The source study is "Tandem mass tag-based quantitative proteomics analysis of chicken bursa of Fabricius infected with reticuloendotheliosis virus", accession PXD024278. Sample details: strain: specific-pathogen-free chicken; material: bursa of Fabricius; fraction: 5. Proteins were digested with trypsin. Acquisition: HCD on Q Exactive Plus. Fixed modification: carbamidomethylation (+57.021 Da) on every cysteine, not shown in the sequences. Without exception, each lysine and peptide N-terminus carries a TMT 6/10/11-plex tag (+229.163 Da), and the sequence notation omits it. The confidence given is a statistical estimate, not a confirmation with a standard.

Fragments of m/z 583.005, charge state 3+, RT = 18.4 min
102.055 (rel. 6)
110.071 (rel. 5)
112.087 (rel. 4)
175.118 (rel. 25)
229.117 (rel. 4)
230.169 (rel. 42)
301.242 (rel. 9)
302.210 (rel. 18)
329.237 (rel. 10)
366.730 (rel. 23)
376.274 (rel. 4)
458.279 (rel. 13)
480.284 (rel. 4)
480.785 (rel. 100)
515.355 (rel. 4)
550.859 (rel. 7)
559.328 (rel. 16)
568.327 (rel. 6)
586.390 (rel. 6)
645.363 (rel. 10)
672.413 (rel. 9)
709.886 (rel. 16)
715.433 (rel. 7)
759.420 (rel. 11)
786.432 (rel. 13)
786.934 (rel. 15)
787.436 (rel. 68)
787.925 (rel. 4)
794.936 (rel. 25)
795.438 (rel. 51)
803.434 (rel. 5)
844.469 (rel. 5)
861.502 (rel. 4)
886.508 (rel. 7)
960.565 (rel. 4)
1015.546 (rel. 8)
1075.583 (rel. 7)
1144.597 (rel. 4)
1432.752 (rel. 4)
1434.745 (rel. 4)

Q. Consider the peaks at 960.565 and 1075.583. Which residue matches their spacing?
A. The two peaks differ by 115.018; this matches aspartate (D), residue mass 115.027.

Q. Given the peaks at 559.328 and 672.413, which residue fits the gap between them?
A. Peak-to-peak difference 113.085; matches leucine or isoleucine (L/I), residue mass 113.084.

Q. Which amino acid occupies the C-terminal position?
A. Arginine, written R.

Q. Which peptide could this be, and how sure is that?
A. VETIDVEEAKR
Match confidence: confident, 99%

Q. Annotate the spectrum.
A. y_1 = 175.12 | y_3(2+) = 302.21 | y_4(2+) = 366.73 | y_5 = 861.50 | y_6 = 960.57 | y_6(2+) = 480.79 | y_7 = 1075.58 | y_9(2+) = 645.36 | y_10(2+) = 709.89 | b_1 = 329.24 | b_2 = 458.28 | b_3 = 559.33 | b_4 = 672.41 | b_5 = 787.44 | b_6 = 886.51 | b_7 = 1015.55 | b_8 = 1144.60 | y_3-NH3 = 586.39 | y_4-NH3 = 715.43 | y_5-NH3 = 844.47 | a_1 = 301.24 | internal ID = 229.12 | imm. E = 102.06 | imm. R-NH3 = 112.09 | intact tag = 230.17

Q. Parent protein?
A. DNA replication licensing factor MCM4 (MCM4, E1C2U4), residues 749 to 759.

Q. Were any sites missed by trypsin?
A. 1, located after K10.

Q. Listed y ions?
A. y1, y3, y4, y5, y6, y7, y9 and y10.